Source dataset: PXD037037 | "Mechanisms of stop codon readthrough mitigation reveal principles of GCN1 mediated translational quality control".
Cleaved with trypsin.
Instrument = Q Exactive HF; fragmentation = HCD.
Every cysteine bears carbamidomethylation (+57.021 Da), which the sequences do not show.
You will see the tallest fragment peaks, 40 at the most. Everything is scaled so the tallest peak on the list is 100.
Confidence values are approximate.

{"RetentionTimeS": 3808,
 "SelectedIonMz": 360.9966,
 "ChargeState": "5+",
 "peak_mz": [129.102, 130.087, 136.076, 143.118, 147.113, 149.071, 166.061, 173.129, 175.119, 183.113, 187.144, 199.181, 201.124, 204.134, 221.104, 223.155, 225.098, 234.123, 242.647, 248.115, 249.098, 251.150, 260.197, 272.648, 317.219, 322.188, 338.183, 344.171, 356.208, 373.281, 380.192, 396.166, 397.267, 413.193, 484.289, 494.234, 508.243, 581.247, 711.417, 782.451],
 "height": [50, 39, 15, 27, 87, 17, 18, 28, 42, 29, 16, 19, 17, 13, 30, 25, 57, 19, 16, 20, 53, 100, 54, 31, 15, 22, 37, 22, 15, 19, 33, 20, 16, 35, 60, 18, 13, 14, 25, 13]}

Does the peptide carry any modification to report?
None.

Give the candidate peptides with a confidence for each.
  LHEQVQHFAGGLSHLK 99%

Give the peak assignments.
147.113 (y1); 260.197 (y2); 484.289 (y4); 242.647 (y4++); 711.417 (y7); 356.208 (y7++); 782.451 (y8); 251.150 (b2); 380.192 (b3); 129.102 (y1-H2O); 130.087 (y1-NH3); 223.155 (a2); 338.183 (internal-LSH); 413.193 (internal-QHF); 494.234 (internal-HEQV)